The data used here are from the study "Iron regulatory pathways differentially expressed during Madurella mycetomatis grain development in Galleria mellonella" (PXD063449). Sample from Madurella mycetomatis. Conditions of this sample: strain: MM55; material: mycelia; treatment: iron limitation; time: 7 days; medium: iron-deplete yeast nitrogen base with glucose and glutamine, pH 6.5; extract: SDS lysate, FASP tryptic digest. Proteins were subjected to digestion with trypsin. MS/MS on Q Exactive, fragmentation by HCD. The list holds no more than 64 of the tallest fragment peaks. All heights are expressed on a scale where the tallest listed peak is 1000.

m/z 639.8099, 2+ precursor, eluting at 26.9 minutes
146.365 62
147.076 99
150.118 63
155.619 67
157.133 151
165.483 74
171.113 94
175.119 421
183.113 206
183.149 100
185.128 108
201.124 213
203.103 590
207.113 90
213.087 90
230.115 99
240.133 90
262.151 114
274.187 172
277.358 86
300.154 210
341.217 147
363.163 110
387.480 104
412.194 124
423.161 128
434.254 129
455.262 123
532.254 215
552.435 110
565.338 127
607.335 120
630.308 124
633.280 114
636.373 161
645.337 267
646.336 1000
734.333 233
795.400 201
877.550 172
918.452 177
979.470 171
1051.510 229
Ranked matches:
1) IADFADPDMKR | near certain, 98%
Mods: none; Molecular formula: C55H87N15O18S; Monoisotopic mass: 1277.6074 Da; Intensity explained: 34%; Backbone bonds with an ion: 5 of 10; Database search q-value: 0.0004; Protein match: Sorbose reductase SOU1 (MMYC01_209145, A0A175VQK4); Species: Madurella mycetomatis; Observed mass: 1277.605 Da
Matched peaks: 646.34 y5, 175.12 y1, 532.25 y4-NH3, 300.15 b3, 979.47 y8, 157.13 a2, 434.25 y3, 633.28 b6, 185.13 b2